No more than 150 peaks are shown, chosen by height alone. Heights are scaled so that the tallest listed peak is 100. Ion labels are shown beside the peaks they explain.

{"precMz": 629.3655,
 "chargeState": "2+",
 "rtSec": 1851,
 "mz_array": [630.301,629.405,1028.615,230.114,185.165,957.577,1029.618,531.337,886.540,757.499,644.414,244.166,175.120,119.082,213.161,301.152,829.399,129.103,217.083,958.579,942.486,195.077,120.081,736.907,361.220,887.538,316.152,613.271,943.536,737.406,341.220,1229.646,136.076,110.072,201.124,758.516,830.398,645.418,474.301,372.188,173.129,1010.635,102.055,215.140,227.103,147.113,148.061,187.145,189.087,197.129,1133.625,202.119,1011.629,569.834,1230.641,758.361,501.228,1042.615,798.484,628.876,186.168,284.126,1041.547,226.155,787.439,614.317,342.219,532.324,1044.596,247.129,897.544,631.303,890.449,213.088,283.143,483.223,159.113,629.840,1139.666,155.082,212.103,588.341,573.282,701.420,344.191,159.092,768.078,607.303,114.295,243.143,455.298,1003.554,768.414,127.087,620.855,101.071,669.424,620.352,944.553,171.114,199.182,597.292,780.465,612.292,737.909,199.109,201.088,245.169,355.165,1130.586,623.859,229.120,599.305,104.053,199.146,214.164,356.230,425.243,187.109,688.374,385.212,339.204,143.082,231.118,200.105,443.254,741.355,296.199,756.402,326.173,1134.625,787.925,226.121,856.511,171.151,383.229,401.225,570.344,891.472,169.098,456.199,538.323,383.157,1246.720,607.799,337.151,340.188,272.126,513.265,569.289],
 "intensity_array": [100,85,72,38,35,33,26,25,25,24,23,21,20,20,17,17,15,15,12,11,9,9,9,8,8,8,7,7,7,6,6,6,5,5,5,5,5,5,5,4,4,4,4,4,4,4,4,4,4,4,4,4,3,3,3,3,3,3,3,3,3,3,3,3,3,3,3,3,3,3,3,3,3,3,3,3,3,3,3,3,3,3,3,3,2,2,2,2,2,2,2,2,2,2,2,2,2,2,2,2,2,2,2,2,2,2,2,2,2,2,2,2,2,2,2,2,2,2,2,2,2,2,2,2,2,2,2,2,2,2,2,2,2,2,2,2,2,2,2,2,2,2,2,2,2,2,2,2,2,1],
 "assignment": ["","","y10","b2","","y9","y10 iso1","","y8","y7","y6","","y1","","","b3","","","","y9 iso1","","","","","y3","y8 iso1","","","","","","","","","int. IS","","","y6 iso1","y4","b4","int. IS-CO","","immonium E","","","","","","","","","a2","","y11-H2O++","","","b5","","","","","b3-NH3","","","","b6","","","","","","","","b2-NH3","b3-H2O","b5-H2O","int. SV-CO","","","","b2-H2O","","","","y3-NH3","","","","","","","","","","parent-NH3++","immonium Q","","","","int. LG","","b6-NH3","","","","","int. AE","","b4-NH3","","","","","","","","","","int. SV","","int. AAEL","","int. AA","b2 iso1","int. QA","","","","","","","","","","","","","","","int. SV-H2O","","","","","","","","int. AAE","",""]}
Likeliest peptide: TQAAELLGISVR [confident, 99%]
PTMs: none
Chemical formula: C54H96N16O18
Calculated monoisotopic mass: 1256.7089 Da
Error: +6.0 ppm
Backbone bonds with an ion: 8 of 11
From protein: Transcriptional regulatory protein (DVU_1063, Q72D66)
Protein positions: 451-462

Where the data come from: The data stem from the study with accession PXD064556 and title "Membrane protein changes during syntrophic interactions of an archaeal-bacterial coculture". Organisms in this study: Nitratidesulfovibrio vulgaris str. Hildenborough and Methanococcus maripaludis S2. Conditions of this sample: material: whole cells; medium: CCMA medium, anaerobic, 37 °C; time: stationary phase. The digest was prepared with trypsin. Setup: Orbitrap Exploris 480, HCD.